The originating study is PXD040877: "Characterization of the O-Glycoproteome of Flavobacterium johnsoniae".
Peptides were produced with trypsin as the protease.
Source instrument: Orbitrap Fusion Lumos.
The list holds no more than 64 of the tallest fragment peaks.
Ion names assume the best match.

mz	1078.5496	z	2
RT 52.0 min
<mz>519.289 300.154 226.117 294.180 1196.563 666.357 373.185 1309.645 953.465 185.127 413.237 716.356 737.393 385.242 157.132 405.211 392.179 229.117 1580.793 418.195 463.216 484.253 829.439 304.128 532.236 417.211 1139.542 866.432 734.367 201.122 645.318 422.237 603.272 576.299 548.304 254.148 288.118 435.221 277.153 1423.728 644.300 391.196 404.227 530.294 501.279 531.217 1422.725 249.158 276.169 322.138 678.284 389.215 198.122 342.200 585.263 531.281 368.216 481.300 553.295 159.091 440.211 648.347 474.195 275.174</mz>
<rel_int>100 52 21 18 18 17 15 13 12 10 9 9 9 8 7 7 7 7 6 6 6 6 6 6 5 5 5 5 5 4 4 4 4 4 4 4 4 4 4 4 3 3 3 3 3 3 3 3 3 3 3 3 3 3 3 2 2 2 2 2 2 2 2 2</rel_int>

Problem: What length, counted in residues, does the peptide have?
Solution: 19 amino acid residues.

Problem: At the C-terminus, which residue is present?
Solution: Lysine, written K.

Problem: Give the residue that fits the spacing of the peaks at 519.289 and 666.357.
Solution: The residue matching the gap of 147.068 is phenylalanine (F), residue mass 147.068.

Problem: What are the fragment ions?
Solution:
m/z 157.132: a2
m/z 159.091: immonium W
m/z 185.127: b2
m/z 198.122: internal PQ-CO
m/z 201.122: internal LD-CO
m/z 226.117: internal PQ
m/z 229.117: internal LD
m/z 276.169: y2-H2O
m/z 277.153: y2-NH3
m/z 288.118: internal SEA
m/z 294.180: y2
m/z 300.154: b3
m/z 304.128: internal YGT-H2O
m/z 322.138: internal YGT
m/z 342.200: internal LDL
m/z 373.185: internal FPQ
m/z 385.242: a4
m/z 392.179: internal DLY
m/z 404.227: y3-H2O
m/z 405.211: y3-NH3
m/z 413.237: b4
m/z 422.237: y3
m/z 435.221: internal LYGT
m/z 474.195: internal WSEA
m/z 501.279: y4-H2O
m/z 519.289: y4
m/z 548.304: a5
m/z 576.299: b5
m/z 666.357: y5
m/z 716.356: b7-H2O
m/z 734.367: b7
m/z 737.393: y6
m/z 829.439: b8-H2O
m/z 866.432: y7
m/z 953.465: y8
m/z 1139.542: y9
m/z 1196.563: y10
m/z 1309.645: y11
m/z 1422.725: y12
m/z 1423.728: y12 isotope
m/z 1580.793: y14

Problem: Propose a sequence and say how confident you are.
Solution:
  ALDLYGTIIGWSEAFPQFK, probability 99%

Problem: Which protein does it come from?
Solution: Hypothetical lipoprotein (Fjoh_0050, A5FNX9), residues 164 to 182.

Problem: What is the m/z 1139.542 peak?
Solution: mz=1139.542; ion=y9; description=the last 9 residues (WSEAFPQFK), charge 1+

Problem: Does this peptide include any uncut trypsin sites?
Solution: Missed cleavages: none.